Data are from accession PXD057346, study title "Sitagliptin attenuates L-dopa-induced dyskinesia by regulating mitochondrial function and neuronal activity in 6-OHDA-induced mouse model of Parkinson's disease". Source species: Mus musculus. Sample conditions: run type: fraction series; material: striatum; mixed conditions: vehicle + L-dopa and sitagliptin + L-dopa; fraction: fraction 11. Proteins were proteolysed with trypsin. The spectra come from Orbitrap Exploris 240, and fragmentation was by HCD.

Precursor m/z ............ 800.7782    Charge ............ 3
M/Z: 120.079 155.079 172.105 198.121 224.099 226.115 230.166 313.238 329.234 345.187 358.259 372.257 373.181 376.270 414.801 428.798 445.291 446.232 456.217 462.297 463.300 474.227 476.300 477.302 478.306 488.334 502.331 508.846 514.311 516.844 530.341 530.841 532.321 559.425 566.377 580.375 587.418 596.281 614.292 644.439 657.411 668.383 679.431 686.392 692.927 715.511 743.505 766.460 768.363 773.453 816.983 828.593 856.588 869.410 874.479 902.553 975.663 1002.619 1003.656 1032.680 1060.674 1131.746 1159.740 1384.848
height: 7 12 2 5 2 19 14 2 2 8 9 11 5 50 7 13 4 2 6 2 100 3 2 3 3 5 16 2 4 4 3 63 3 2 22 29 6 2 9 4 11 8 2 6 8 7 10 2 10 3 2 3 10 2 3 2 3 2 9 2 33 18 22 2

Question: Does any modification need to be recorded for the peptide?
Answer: Yes, this peptide has a TMT 6/10/11-plex tag on the N-terminus, a TMT 6/10/11-plex tag on K1, trioxidation on C15 and a TMT 6/10/11-plex tag on K17.

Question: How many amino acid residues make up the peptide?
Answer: It has 17 residues.

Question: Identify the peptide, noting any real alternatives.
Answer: (tmt)-K(tmt)GVLFGVPGAFTPGC(triox)SK(tmt)
Assignment confidence: 0.90
Other contenders: nothing close

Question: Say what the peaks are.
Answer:
- 376.270: y1+
- 463.300: y2+
- 614.292: y3+
- 768.363: y5+
- 869.410: y6+
- 587.418: b1+
- 644.439: b2+
- 743.505: b3+
- 372.257: b3++
- 856.588: b4+
- 428.798: b4++
- 1003.656: b5+
- 502.331: b5++
- 1060.674: b6+
- 530.841: b6++
- 1159.740: b7+
- 580.375: b7++
- 657.411: b9++
- 1384.848: b10+
- 692.927: b10++
- 766.460: b11++
- 816.983: b12++
- 358.259: y1-H2O+
- 445.291: y2-H2O+
- 596.281: y3-H2O+
- 559.425: a1+
- 715.511: a3+
- 828.593: a4+
- 975.663: a5+
- 1032.680: a6+
- 1131.746: a7+
- 155.079: internal PG
- 226.115: internal PGA
- 373.181: internal PGAF
- 474.227: internal PGAFT
- 120.079: imm F
- 230.166: whole tag